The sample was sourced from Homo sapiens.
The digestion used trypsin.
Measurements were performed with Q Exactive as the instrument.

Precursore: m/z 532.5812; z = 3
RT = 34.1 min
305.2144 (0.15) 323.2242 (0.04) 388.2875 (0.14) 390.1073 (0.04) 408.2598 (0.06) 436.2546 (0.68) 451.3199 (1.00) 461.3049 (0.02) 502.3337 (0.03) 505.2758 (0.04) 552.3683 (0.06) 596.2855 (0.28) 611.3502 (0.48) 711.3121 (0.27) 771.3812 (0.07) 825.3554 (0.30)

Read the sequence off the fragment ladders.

The neutral mass calculated from the precursor m/z 532.5812 and charge 3+ is 1594.722 Da.

y ladder (C-terminus first), start = water + proton (19.018):
y1 451.3199: +432.3021 = K(+304.21)
y2 611.3502: +160.0303 = C(+57.02)
y3 771.3812: +160.0310 = C(+57.02)
The gap from the last y ion to the whole peptide (MH+) is 824.35, which corresponds to residues left unassigned

b ladder from the N-terminus, baseline proton = 1.007:
b1 436.2546: +435.2473 = M with the terminal +304.21
b2 596.2855: +160.0309 = C(+57.02)
b3 711.3121: +115.0266 = D
b4 825.3554: +114.0433 = N
Delta mass, final b ion to full peptide (MH+ minus water): 752.36 = residues left unassigned

The peptide assignment is [TMTpro]-MC[Carbamidomethyl]DNC[Carbamidomethyl]C[Carbamidomethyl]K[TMTpro], for which the calculated mass is 1594.722 Da.

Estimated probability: 0.99
Peak annotations: 305.21: intact tag | 390.11: internal-C[Carbamidomethyl]DN | 408.26: a1 | 436.25: b1 | 451.32: y1 | 596.29: b2 | 611.35: y2 | 711.31: b3 | 771.38: y3 | 825.36: b4